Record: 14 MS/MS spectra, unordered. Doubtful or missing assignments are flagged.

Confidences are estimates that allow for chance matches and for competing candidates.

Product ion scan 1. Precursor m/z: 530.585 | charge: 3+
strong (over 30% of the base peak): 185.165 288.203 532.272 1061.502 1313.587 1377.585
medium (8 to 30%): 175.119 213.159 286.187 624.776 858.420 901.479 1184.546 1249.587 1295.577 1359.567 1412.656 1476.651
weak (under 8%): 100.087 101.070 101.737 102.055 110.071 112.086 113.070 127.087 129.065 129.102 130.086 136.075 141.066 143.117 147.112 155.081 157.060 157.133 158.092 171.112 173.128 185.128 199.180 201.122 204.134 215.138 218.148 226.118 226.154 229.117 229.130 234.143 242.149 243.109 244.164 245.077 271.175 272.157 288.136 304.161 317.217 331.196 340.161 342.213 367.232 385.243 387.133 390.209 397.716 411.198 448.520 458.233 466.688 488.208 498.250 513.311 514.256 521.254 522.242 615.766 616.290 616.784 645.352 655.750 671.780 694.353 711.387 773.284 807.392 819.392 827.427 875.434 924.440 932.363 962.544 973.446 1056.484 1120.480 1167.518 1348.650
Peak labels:
101.070: immonium Q
102.055: immonium E
112.086: immonium R-NH3
158.092: y1-NH3
175.119: y1
185.165: a2
213.159: b2
304.161: y2
458.233: y4
498.250: internal M[+15.9949]PRP
615.766: y10-H2O^2
624.776: y10^2
711.387: y6
858.420: y7
973.446: y8
1056.484: y9-CH4SO
1120.480: y9
1184.546: y10-CH4SO
1313.587: y11-CH4SO
1359.567: y11-H2O
1377.585: y11
1412.656: y12-CH4SO
1476.651: y12
Peptide call: IVEQM[+15.9949]DM[+15.9949]PRPGER
Assignment confidence: 0.99

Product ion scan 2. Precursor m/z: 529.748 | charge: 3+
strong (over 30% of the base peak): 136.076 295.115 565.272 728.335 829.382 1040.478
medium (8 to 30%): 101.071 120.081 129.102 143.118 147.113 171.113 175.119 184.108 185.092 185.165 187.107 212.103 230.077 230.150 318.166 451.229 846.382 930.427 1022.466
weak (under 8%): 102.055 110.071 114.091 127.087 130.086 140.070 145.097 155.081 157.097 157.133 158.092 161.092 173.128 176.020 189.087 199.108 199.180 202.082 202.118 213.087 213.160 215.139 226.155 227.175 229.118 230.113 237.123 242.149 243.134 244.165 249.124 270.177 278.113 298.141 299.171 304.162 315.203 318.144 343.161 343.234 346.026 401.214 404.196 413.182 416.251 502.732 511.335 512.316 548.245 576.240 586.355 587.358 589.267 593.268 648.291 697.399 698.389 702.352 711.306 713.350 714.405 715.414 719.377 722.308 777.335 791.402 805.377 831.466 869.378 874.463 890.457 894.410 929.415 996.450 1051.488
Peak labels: nothing assigned
Peptide call: unknown

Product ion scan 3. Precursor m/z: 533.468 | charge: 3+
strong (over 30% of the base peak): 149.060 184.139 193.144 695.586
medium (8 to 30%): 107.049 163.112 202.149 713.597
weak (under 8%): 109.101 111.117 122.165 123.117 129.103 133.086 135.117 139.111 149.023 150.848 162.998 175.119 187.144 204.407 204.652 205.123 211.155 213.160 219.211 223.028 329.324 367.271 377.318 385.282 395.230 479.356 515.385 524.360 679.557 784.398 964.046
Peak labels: nothing assigned
Peptide call: unassigned

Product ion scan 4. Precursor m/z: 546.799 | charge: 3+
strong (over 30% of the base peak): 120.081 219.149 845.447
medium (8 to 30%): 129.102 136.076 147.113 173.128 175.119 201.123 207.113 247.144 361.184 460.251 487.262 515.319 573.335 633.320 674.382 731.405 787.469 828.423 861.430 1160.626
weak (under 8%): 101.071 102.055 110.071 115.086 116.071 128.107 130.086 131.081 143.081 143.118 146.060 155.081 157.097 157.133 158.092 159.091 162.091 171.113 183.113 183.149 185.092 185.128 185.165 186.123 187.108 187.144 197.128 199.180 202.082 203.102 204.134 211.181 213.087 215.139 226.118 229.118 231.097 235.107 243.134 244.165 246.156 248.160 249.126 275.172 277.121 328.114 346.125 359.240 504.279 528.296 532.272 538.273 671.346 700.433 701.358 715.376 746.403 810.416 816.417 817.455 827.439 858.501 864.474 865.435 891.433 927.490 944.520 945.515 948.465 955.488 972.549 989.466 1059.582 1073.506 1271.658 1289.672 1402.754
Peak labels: nothing assigned
Peptide call: no reliable match

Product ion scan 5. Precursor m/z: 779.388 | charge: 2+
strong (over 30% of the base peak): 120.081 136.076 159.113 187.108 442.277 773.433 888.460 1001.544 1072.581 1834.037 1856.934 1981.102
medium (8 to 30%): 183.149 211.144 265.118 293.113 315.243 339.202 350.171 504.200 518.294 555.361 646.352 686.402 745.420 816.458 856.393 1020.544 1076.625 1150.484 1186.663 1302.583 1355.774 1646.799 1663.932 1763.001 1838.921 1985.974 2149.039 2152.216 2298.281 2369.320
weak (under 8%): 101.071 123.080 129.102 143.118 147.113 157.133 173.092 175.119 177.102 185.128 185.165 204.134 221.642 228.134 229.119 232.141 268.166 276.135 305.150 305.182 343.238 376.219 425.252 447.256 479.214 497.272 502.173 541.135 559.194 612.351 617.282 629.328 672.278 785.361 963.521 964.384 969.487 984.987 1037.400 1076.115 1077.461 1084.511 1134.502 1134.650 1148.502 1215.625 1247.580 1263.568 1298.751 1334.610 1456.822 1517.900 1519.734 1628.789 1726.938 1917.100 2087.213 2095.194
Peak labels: nothing assigned
Peptide call: not identified

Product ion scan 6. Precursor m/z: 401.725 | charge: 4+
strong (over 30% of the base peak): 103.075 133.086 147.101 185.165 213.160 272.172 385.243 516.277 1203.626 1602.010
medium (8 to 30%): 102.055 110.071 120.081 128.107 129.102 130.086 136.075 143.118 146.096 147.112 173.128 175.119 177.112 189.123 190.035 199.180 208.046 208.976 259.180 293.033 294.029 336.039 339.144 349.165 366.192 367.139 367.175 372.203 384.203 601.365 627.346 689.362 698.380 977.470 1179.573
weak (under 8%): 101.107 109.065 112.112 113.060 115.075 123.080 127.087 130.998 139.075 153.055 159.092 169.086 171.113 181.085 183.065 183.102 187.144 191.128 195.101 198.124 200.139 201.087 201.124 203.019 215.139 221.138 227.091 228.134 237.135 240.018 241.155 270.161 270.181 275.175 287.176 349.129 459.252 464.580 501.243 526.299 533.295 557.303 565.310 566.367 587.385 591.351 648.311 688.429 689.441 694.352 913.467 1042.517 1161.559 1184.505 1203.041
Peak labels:
101.107: immonium K
102.055: immonium E
110.071: immonium H
129.102: y1-H2O
130.086: y1-NH3
147.112: y1
185.165: a2
213.160: b2
464.580: y13^3
526.299: y4
627.346: y5
698.380: y6
1042.517: y10
1161.559: y11-H2O
1179.573: y11
Peptide call: LVLVHGSAEATEHLK
Assignment confidence: 0.95

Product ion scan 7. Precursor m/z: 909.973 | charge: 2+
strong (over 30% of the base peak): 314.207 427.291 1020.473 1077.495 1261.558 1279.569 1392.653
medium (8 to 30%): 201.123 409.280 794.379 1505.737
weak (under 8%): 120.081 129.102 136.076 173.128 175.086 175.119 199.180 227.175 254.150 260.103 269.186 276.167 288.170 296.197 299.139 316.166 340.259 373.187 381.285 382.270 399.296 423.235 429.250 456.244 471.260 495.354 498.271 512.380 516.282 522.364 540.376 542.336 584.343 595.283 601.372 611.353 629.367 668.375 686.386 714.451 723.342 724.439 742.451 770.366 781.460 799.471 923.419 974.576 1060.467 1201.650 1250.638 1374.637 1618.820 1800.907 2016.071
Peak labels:
120.081: immonium F
136.076: immonium Y
173.128: a2
175.119: y1
201.123: b2
296.197: b3-H2O
314.207: b3
399.296: a4
409.280: b4-H2O
427.291: b4
742.451: b7-H2O
1374.637: y11-H2O
1392.653: y11
1505.737: y12
1618.820: y13
Peptide call: ISIIVFSEDYAYSRR
Assignment confidence: 0.60

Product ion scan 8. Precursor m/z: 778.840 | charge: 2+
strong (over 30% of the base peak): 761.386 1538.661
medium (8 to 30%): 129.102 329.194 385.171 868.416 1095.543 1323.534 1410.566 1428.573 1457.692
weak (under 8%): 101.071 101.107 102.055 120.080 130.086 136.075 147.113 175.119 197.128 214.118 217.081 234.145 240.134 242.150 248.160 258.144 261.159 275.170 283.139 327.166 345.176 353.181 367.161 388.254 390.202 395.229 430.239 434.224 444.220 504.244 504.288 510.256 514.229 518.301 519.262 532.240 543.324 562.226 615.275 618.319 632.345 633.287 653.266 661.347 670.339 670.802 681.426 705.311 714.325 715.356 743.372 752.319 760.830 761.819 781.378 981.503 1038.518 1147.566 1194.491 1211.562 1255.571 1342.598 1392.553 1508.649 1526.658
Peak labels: nothing assigned
Peptide call: unidentified

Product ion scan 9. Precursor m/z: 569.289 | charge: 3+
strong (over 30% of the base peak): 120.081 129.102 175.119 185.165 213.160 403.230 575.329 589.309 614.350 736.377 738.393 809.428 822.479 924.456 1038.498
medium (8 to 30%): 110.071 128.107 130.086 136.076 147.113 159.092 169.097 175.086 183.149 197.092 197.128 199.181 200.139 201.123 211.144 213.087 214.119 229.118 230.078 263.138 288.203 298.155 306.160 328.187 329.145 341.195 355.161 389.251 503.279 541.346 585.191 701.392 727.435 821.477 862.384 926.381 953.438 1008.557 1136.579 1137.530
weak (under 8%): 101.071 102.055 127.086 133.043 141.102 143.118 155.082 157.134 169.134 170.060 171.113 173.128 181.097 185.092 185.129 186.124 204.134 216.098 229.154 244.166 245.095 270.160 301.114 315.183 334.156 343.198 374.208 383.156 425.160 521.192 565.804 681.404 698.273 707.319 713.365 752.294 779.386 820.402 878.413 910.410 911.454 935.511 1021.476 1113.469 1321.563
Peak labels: nothing assigned
Peptide call: unknown

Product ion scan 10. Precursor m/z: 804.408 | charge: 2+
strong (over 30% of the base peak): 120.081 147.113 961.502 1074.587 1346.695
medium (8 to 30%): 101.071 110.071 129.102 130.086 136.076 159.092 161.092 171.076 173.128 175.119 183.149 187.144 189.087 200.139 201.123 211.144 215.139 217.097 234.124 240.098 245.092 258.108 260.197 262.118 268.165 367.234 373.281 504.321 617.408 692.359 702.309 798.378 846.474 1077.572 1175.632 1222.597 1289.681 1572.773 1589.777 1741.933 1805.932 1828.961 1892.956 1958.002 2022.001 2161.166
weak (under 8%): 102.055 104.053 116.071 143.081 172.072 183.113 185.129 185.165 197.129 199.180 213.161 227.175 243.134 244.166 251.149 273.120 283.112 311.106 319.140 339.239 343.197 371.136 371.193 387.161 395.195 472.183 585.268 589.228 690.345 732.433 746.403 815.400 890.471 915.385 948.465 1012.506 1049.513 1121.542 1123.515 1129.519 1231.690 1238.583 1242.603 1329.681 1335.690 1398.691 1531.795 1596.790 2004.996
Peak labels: nothing assigned
Peptide call: unknown

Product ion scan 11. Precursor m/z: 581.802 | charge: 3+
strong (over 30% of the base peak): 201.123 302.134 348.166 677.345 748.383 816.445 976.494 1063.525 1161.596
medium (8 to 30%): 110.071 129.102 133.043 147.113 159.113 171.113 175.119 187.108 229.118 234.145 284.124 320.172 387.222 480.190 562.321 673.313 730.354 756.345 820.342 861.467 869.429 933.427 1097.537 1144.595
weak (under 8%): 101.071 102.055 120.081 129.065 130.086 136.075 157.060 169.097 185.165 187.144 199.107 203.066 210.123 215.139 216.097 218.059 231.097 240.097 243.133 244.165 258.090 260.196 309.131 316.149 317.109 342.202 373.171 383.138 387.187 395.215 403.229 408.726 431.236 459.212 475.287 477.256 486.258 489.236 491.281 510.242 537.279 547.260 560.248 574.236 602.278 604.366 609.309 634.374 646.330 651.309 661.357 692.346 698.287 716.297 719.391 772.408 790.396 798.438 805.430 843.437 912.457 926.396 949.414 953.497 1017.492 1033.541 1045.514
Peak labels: nothing assigned
Peptide call: no peptide assigned

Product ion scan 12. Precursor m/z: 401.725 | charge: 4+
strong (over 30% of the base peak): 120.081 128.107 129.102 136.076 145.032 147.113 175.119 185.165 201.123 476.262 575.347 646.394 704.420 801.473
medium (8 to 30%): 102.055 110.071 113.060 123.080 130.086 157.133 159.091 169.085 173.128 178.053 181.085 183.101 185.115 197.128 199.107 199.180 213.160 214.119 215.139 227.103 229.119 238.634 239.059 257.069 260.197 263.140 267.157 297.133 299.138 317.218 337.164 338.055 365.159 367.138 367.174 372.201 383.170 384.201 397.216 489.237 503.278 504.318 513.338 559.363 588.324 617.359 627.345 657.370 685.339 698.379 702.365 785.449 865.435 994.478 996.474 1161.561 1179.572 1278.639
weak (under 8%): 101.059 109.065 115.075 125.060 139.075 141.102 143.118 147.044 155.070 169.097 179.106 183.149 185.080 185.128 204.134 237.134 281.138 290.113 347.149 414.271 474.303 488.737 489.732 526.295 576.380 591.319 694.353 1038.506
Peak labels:
102.055: immonium E
110.071: immonium H
129.102: y1-H2O
130.086: y1-NH3
147.113: y1
185.165: a2
213.160: b2
260.197: y2
526.295: y4
627.345: y5
698.379: y6
1161.561: y11-H2O
1179.572: y11
1278.639: y12
Peptide call: LVLVHGSAEATEHLK
Assignment confidence: 0.98

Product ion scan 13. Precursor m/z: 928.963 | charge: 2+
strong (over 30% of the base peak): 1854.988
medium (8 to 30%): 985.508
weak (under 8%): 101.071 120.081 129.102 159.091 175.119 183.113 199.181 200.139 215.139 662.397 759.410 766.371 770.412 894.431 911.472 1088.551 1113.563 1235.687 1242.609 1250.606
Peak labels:
101.071: immonium Q
159.091: immonium W
175.119: y1
199.181: a2
759.410: y6
985.508: y8
1113.563: y9
1242.609: y10
Peptide call: LLC[+57.0215]DLEQPEPTWTVR
Assignment confidence: 0.90

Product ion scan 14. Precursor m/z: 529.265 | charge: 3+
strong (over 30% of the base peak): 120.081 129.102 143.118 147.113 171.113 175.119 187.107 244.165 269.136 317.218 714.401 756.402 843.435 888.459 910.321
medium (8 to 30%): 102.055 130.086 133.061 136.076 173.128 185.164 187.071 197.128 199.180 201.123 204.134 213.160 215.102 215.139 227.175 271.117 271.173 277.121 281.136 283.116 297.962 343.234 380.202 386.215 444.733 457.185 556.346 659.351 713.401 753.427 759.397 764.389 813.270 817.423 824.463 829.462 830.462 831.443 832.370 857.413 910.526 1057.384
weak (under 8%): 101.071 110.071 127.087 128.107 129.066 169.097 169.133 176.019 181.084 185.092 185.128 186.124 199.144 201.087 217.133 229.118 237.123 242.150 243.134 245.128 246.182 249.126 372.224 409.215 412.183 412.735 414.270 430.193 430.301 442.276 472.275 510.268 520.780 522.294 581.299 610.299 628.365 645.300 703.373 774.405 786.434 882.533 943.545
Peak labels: nothing assigned
Peptide call: none found

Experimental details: The sample originates from Nicotiana benthamiana. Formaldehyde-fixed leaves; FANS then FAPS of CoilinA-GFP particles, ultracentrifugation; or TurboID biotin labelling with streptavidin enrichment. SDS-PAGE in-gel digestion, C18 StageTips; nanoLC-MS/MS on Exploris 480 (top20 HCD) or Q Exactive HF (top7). The enzyme used for digestion was trypsin. Fragments with a clear isotope pattern were recalculated as singly charged ions.